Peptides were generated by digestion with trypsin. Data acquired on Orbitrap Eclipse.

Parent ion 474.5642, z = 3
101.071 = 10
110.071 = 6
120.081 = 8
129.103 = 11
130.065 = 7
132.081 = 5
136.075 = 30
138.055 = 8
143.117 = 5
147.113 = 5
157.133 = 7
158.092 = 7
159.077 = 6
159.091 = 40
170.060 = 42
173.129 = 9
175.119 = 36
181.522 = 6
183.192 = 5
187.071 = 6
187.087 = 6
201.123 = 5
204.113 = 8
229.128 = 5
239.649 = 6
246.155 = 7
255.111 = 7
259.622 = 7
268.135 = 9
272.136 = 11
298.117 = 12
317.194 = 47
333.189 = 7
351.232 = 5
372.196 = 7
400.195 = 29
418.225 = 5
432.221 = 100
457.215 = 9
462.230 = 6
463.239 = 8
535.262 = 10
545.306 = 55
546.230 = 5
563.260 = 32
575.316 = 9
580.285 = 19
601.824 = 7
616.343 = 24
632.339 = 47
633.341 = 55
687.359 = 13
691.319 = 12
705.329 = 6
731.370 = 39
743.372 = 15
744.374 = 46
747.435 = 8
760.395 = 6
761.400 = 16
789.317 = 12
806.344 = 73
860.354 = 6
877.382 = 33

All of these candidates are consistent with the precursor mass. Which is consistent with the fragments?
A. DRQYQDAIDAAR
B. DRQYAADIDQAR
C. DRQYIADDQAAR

Pick A, DRQYQDAIDAAR.

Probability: 0.99
Peak identities: 101.07 (Imm-Q), 136.08 (Imm-Y), 158.09 (y1-NH3), 159.08 (internal DA-CO), 175.12 (y1), 187.07 (internal DA), 229.13 (y2-NH3), 246.16 (y2), 255.11 (b2-NH3), 272.14 (b2), 317.19 (y3), 372.20 (a3), 400.20 (b3), 432.22 (y4), 535.26 (a4), 545.31 (y5), 546.23 (b4-NH3), 563.26 (b4), 616.34 (y6), 691.32 (b5), 731.37 (y7), 789.32 (b6-NH3), 806.34 (b6), 860.35 (b7-NH3), 877.38 (b7)
Probably co-isolated: WQGIETGR/2 at m/z 473.74, with 333.19 (y3), 462.23 (y4), 575.32 (y5), 632.34 (y6), 760.40 (y7)